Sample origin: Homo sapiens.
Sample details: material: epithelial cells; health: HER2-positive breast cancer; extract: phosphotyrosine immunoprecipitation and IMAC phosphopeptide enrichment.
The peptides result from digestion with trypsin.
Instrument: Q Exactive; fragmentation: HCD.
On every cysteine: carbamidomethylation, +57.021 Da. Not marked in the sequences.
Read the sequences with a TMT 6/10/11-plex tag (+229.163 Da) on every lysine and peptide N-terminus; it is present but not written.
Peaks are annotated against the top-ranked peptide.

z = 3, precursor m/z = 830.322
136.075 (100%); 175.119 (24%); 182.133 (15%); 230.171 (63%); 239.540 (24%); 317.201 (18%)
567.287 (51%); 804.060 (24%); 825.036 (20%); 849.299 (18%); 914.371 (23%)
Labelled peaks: 175.119 y1 +R, 567.287 y5, 317.201 b1 +S, 914.371 b6, 136.075 immonium Y, 230.171 intact tag
Peptide matches:
* SM[Oxidation]GYDDLDY[Phospho]GM[Oxidation]MSDYGTAR (weak, 50%)
* other (weak, 50%)
Neutral mass: 2487.944 Da